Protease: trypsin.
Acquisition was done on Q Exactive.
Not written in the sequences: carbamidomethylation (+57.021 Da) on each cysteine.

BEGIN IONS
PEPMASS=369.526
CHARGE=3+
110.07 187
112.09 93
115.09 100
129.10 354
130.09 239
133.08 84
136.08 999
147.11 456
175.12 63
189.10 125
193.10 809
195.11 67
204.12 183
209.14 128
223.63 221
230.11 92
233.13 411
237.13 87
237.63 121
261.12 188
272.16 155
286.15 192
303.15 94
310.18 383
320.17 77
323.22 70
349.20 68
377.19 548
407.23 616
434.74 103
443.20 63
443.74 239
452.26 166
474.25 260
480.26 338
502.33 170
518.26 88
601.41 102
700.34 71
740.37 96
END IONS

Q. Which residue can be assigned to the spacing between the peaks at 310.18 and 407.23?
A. The spacing comes out at 97.05. That corresponds to proline (P), residue mass 97.05.

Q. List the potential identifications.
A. GYRPPEPYK
Assignment confidence: confident
Alternatives: none in contention

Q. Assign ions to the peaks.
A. 112.09 Imm-R-NH3, 129.10 y1-H2O, 130.09 y1-NH3, 136.08 Imm-Y, 147.11 y1, 189.10 b3++, 193.10 a2, 195.11 internal-PP, 204.12 y3++, 233.13 internal-PY-CO, 237.63 b4++, 261.12 internal-PY, 286.15 b5++, 310.18 y2, 320.17 internal-YR, 349.20 a3, 377.19 b3, 407.23 y3, 434.74 y7-H2O++, 443.74 y7++, 474.25 b4, 480.26 internal-RPPE, 518.26 y4-H2O, 700.34 b6

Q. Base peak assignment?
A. Identity of m/z 136.08: Imm-Y - the immonium ion of tyrosine.

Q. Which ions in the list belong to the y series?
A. y1, y2, y3 and y7.

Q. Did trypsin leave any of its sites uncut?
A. No site was missed.